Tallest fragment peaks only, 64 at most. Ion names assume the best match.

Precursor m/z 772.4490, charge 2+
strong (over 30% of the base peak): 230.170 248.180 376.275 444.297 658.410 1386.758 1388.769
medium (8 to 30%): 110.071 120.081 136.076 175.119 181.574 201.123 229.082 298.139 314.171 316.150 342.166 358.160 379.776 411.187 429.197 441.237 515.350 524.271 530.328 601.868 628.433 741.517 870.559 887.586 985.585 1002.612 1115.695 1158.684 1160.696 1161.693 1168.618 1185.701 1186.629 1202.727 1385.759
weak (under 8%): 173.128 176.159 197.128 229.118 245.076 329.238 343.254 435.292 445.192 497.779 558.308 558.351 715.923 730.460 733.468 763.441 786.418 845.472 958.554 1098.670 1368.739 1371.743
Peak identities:
y1+: 376.28
y5+: 887.59
y5++: 444.30
y6+: 1002.61
y7+: 1115.70
y7++: 558.35
y8+: 1202.73
y8++: 601.87
y9++: 658.41
y10++: 715.92
b2+: 229.08
b3+: 342.17
b4+: 429.20
b10+: 1168.62
y2-NH3+: 515.35
y3-NH3+: 628.43
y4-NH3+: 741.52
y5-NH3+: 870.56
y5-H2O++: 435.29
y6-NH3+: 985.59
y7-NH3+: 1098.67
y8-NH3+: 1185.70
b4-H2O+: 411.19
b5-H2O+: 524.27
a3+: 314.17
prec-H2O++: 763.44
int. LS-CO: 173.13
int. LS: 201.12
int. DL: 229.12
int. DE: 245.08
int. DLS-H2O: 298.14
int. DLS: 316.15
int. LDE: 358.16
int. SLDE: 445.19
whole tag: 230.17
Shortlist:
1) (ac)-ADLSLDELIRK(tmt) 99%
Formula: C65[13C]4H119N16[15N]O22
Calculated mass: 1542.8820 Da
Mass error: +0.9 ppm
Matched intensity: 63%
Bond coverage: 7 of 10
Protein: Polymerase delta-interacting protein 3 (Poldip3, Q8BG81)
Protein positions: 2-12
Species: Mus musculus

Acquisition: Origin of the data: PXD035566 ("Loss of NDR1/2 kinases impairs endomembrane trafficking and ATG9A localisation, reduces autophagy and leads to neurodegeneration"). This sample is of Mus musculus origin. Sample conditions: strain: C57BL/6J background; material: hippocampus; time: postnatal day 20; extract: total proteome (phospho-enrichment flow-through), high-pH reversed-phase fraction; tmt mix: 5 control and 5 Ndr1/2 double knockout hippocampi; fraction: high-pH fraction 4. Enzyme: trypsin. Fragmentation by HCD; spectra measured on Orbitrap Eclipse.